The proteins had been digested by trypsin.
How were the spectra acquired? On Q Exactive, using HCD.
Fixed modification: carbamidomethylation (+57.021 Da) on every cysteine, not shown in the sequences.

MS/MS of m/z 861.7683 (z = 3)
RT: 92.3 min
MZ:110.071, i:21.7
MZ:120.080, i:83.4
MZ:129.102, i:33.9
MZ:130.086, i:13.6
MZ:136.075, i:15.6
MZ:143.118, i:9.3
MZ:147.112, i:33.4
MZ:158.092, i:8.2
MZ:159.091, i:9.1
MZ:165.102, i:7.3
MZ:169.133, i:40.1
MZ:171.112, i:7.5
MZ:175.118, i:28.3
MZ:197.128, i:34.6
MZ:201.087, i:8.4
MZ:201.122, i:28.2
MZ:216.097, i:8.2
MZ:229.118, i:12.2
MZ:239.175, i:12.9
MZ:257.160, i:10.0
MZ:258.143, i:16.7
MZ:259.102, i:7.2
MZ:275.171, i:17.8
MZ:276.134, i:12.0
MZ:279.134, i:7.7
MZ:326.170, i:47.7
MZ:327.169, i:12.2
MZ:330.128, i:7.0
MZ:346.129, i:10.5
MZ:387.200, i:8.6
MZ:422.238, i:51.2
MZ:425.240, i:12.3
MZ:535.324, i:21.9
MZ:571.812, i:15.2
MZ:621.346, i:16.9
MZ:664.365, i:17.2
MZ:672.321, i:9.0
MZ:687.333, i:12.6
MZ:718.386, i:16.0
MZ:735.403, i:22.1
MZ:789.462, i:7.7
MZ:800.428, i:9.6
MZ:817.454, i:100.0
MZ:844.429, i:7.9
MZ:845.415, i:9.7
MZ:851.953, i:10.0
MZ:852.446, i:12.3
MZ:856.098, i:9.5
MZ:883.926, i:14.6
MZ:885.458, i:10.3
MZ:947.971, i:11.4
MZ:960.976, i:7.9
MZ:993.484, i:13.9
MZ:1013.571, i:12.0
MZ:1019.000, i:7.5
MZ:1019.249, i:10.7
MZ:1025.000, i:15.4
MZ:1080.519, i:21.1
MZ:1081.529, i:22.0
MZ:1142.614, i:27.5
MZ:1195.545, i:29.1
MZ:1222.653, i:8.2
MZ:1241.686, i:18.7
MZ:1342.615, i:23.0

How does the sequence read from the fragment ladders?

For precursor m/z 861.7683 and charge 3+: neutral mass 2582.283 Da.

Stepping through the y ions from the C-terminus, beginning from water plus a proton (19.018):
y1 147.112: +128.094 = K
y2 275.171: +128.059 = Q
y3 422.238: +147.067 = F
y4 535.324: +113.086 = L/I
y5 664.365: +129.041 = E
y6 735.403: +71.038 = A
y8 993.484: +258.081 = a gap consistent with E + E
y9 1080.519: +87.035 = S
y10 1195.545: +115.026 = D
y11 1342.615: +147.070 = F
Final y -> MH+: 1240.68 = a gap that this step does not resolve

b ions, from the N-terminus, starting at a proton (1.007):
b? 718.386: +717.379 = a gap that this step does not resolve
b? 817.454: +99.068 = V
b? 1013.571: +196.117 = a gap (could be P + V, in either order)
b? 1142.614: +129.043 = E
b? 1241.686: +99.072 = V

These steps get as far as (717.379 Da)V(196.117 Da)EVFDS(258.081 Da)AELFQK, leaving the gaps open. Leu and Ile weigh the same, so both are written L.

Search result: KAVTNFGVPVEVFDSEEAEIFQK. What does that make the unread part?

KAVTNFG accounts for the 717.379 gap (calc. 717.381).
PV accounts for the 196.117 gap (calc. 196.121).
EE accounts for the 258.081 gap (calc. 258.085).
The whole peptide comes to 2582.290 Da, against 2582.283 measured.

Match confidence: 99%
Labelled peaks: 817.45 = b8; 120.08 = Imm-F; 422.24 = y3; 326.17 = int. PVE; 169.13 = int. VP-CO; 197.13 = int. VP; 129.10 = y1-H2O; 147.11 = y1; 1195.55 = y10; 201.12 = int. VT; 1142.61 = b11; 1342.62 = y11; 735.40 = y6; 1081.53 = b20++; 535.32 = y4; 1080.52 = y9; 1241.69 = b12; 275.17 = y2; 664.37 = y5; 621.35 = b12++; 258.14 = y2-NH3; 718.39 = b7; 1025.00 = b19++; 571.81 = b11++; 883.93 = y15++; 993.48 = y8; 130.09 = y1-NH3; 687.33 = int. PVEVFD; 425.24 = int. VPVE; 229.12 = int. VE; 276.13 = int. FQ; 1013.57 = b10; 257.16 = y2-H2O; 800.43 = b8-NH3; 856.10 = precursor-NH3+++; 143.12 = int. AV-CO; 201.09 = int. EA; 216.10 = int. TN; 789.46 = a8; 171.11 = int. AV; 330.13 = int. EEA